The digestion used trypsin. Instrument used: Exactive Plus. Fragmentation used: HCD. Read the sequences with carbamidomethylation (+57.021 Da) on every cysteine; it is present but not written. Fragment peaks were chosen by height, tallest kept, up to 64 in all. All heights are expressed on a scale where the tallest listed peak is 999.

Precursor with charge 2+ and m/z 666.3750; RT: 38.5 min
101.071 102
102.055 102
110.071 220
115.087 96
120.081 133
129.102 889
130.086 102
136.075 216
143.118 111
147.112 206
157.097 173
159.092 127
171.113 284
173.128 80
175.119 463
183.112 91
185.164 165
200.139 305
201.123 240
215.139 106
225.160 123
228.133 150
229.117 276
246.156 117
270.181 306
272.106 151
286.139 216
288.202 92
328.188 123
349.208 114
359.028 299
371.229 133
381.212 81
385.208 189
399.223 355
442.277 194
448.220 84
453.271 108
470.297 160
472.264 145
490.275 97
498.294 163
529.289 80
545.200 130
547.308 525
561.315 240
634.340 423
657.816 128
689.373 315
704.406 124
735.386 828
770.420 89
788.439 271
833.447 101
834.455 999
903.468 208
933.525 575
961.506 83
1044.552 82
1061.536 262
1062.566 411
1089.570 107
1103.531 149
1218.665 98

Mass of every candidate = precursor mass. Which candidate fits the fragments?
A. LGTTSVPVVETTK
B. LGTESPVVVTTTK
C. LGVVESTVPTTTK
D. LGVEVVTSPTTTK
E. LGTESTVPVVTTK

LGVEVVTSPTTTK (D). Matches among the b and y ions: 4 for A, 4 for B, 9 for C, 13 for D and 4 for E.

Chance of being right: 99%
Annotation: [(102.055, "imm E"), (129.102, "y1-H2O"), (130.086, "y1-NH3"), (143.118, "a2"), (147.112, "y1"), (157.097, "int. GV"), (171.113, "b2"), (173.128, "int. VT-CO"), (183.112, "int. VT-H2O"), (201.123, "int. VT"), (229.117, "int. VE"), (270.181, "b3"), (286.139, "int. GVE"), (328.188, "int. VEV"), (349.208, "y3"), (371.229, "a4"), (381.212, "b4-H2O"), (385.208, "int. GVEV"), (399.223, "b4"), (470.297, "a5"), (498.294, "b5"), (547.308, "y5"), (634.340, "y6"), (735.386, "y7"), (834.455, "y8"), (933.525, "y9"), (1044.552, "y10-H2O"), (1062.566, "y10"), (1218.665, "y12")]
Likely also present: AAVGAQEYVPVAR, charge 2, m/z 665.86; its peaks: y1 175.119, y2 246.156, y4 442.277, y6 704.406, y7 833.447, y8 961.506, y10 1089.570